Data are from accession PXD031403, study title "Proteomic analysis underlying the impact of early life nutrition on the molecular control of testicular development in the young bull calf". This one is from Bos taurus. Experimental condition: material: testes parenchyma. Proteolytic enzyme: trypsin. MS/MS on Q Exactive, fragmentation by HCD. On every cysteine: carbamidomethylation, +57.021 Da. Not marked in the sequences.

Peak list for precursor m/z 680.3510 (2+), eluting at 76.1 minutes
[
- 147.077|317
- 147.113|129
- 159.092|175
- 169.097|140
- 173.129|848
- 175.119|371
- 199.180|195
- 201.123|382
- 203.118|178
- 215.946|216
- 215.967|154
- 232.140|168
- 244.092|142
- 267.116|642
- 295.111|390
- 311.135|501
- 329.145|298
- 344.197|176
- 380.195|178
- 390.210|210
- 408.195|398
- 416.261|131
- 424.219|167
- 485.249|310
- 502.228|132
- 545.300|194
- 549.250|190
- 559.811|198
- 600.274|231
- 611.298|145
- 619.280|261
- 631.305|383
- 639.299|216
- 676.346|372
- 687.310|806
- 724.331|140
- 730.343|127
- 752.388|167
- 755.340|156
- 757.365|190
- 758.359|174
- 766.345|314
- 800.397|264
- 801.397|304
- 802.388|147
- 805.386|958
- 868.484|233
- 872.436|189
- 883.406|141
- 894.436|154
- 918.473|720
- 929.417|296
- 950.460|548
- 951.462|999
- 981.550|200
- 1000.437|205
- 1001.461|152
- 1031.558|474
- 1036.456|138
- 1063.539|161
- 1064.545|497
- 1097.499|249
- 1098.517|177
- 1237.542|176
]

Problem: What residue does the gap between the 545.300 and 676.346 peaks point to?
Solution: Observed 131.046, residue mass 131.040, matched to methionine (M).

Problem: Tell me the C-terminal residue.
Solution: Arginine, written R.

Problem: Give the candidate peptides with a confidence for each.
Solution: EAQLLEMEALGR (99%)

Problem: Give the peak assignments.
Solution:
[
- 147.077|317 unassigned
- 147.113|129 unassigned
- 159.092|175 unassigned
- 169.097|140 unassigned
- 173.129|848 unassigned
- 175.119|371 y_1
- 199.180|195 unassigned
- 201.123|382 unassigned
- 203.118|178 unassigned
- 215.946|216 unassigned
- 215.967|154 unassigned
- 232.140|168 y_2
- 244.092|142 unassigned
- 267.116|642 unassigned
- 295.111|390 unassigned
- 311.135|501 b_3-H2O
- 329.145|298 b_3
- 344.197|176 unassigned
- 380.195|178 unassigned
- 390.210|210 unassigned
- 408.195|398 unassigned
- 416.261|131 y_4
- 424.219|167 b_4-H2O
- 485.249|310 unassigned
- 502.228|132 unassigned
- 545.300|194 y_5
- 549.250|190 unassigned
- 559.811|198 unassigned
- 600.274|231 unassigned
- 611.298|145 unassigned
- 619.280|261 unassigned
- 631.305|383 unassigned
- 639.299|216 unassigned
- 676.346|372 y_6
- 687.310|806 unassigned
- 724.331|140 unassigned
- 730.343|127 unassigned
- 752.388|167 unassigned
- 755.340|156 unassigned
- 757.365|190 unassigned
- 758.359|174 unassigned
- 766.345|314 unassigned
- 800.397|264 unassigned
- 801.397|304 unassigned
- 802.388|147 unassigned
- 805.386|958 y_7
- 868.484|233 unassigned
- 872.436|189 unassigned
- 883.406|141 unassigned
- 894.436|154 unassigned
- 918.473|720 y_8
- 929.417|296 unassigned
- 950.460|548 unassigned
- 951.462|999 unassigned
- 981.550|200 unassigned
- 1000.437|205 unassigned
- 1001.461|152 unassigned
- 1031.558|474 y_9
- 1036.456|138 unassigned
- 1063.539|161 unassigned
- 1064.545|497 unassigned
- 1097.499|249 unassigned
- 1098.517|177 unassigned
- 1237.542|176 unassigned
]
Looks chimeric with: AFTHTAQYDEAISDYFR, 3+, precursor 678.98. Ions: y_3 485.249, y_4 600.274, y_5 687.310, b_7 757.365, y_6 800.397